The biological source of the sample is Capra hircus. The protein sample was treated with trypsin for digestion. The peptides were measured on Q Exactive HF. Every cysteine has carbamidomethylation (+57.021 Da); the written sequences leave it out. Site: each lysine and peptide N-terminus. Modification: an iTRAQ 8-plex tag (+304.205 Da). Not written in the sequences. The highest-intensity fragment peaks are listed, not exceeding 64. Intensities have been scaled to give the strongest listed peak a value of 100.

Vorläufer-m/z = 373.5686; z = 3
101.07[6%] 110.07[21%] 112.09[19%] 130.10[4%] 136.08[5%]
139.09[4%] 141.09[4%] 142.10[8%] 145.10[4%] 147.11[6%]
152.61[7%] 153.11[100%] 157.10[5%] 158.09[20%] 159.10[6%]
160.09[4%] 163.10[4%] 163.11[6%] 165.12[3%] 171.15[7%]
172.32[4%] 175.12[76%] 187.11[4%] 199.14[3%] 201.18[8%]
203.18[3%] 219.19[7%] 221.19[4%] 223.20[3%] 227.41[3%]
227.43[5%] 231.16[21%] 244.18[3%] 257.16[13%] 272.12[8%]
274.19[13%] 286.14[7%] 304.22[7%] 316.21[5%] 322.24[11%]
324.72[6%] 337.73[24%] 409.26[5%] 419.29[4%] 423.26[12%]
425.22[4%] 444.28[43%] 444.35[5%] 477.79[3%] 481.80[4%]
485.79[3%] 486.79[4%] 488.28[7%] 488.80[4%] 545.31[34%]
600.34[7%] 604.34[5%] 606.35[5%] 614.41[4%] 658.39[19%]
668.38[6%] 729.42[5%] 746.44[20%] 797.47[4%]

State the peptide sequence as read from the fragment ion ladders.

The neutral mass of the precursor (m/z 373.5686, 3+) is 1117.684 Da.

y series (read from the C-terminus; start 19.018, water plus a proton):
y1 175.12: +156.10 = R
y2 274.19: +99.07 = V
y4 488.28: +214.09 = a gap that may be D + V (this step gives no order)
y5 545.31: +57.03 = G
y6 658.39: +113.08 = L/I
End of the y ladder to MH+: 460.30 = R with the terminal +304.21

Partial sequence: RLG<gap 214.09>VR. Mass does not tell L from I, so L stands for either.

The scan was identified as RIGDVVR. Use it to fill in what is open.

Gap 214.09 -> DV (214.095)
Its calculated mass is 1117.687 Da, and the precursor gives 1117.684.

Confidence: confident
Matched peaks:
y1	175.12
y5	545.31
b1^2	231.16
y1-17	158.09
b4	746.44
y6	658.39
immonium R-17	112.09
y2-17	257.16
y2	274.19
b5^2	423.26
internal-GDV	272.12
y4	488.28
internal-IGD	286.14
b3^2	316.21
b4-17	729.42